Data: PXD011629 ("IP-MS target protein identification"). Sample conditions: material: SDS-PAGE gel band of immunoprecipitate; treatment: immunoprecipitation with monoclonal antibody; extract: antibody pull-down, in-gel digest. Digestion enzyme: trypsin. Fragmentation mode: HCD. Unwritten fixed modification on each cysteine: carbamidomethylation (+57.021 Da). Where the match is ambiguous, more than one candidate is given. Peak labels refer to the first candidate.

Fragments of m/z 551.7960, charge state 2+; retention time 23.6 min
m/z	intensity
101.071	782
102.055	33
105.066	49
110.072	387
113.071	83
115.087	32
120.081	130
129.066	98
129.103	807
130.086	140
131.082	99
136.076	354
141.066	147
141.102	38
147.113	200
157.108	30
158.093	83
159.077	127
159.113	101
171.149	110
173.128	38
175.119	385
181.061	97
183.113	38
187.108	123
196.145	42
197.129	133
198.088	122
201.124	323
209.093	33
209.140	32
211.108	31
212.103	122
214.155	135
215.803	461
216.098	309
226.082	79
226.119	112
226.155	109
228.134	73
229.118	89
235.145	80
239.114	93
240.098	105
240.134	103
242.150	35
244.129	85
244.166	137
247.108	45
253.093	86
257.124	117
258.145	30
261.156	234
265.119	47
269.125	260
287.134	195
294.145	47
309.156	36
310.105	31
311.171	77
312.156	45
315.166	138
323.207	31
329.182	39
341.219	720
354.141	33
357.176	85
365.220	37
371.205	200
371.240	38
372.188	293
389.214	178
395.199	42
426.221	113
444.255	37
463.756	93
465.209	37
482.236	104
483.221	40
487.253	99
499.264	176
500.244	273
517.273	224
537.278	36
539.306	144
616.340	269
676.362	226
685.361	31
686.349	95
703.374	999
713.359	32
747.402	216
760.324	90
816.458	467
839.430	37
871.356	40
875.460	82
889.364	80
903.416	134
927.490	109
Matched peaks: 703.374 = y6+, 129.103 = y1-H2O+, 101.071 = imm Q, 816.458 = y7+, 372.188 = y3-NH3+, 500.244 = y4-NH3+, 616.340 = y5+, 269.125 = b3-H2O+, 261.156 = y2+, 517.273 = y4+, 147.113 = y1+, 371.205 = y3-H2O+, 287.134 = b3+, 389.214 = y3+, 499.264 = y4-H2O+, 141.066 = b2-H2O+, 130.086 = y1-NH3+, 315.166 = internal SVQ, 159.077 = b2+, 927.490 = y8-NH3+, 487.253 = b5+, 131.082 = a2+, 686.349 = y6-NH3+, 463.756 = y8-H2O++, 244.129 = y2-NH3+, 311.171 = internal SQL-H2O, 329.182 = internal SQL, 685.361 = y6-H2O+
Ranked matches: {"ASQLSVQQNK": "99%"}
Mods: none | Precursor mass error: -0.4 ppm | Share of listed intensity explained: 46% | Bonds covered: 8 of 9 | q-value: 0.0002 | Order not shown by the fragments: A1-S2